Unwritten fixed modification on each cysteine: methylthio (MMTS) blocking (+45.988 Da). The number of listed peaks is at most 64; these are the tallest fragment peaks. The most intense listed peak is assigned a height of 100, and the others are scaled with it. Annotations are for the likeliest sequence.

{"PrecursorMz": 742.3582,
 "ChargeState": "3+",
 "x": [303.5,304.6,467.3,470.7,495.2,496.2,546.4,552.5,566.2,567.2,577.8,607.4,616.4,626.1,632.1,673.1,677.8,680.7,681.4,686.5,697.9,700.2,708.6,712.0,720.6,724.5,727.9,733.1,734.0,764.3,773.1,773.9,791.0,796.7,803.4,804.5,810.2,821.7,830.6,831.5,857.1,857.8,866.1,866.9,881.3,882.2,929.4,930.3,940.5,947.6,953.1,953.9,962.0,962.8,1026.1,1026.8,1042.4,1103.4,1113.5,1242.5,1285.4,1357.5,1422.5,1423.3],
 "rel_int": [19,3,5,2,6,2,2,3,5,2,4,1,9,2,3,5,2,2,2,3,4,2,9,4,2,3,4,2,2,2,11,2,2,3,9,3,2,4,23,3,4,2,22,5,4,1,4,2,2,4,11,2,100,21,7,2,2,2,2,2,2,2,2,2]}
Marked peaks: 962.0 b17^2 | 830.6 y14^2 | 866.1 y15^2 | 953.1 b17-18^2 | 773.1 y13^2 | 616.4 y10^2 | 708.6 y12^2 | 803.4 y7 | 1026.1 b18^2 | 495.2 b4 | 566.2 b5 | 673.1 y11^2 | 881.3 b8 | 712.0 b12^2 | 947.6 y16^2 | 804.5 y7 iso1 | 552.5 y9^2 | 791.0 b14^2 | 940.5 y8 | 567.2 b5 iso1 | 496.2 b4 iso1 | 882.2 b8 iso1
Candidate peptides:
1. [-17.0265]-QGYYADEAIKYHGTVQDKR [99%]
Mods: cyclisation to pyroglutamate on the N-terminus | Error: -1.0 ppm | Share of listed intensity explained: 63% | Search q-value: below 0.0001 | Protein: Myosin tail domain-containing protein (BEMITA_LOCUS10627, A0A9P0ADE7) | Location: 207-225 | Organism: Bemisia tabaci | Measured neutral mass: 2224.053 Da | Residues whose order the peaks leave open: Q1-Y3, G13-T14, V15-D17

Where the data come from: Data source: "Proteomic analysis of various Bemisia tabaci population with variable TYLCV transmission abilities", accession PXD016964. The sample was obtained from Bemisia tabaci. Sample details: material: whole adult insects; medium: cotton seedlings. Proteolysis: trypsin. Instrument | LTQ Orbitrap Velos. Low-resolution MS/MS; allow 0.5 m/z on fragment masses.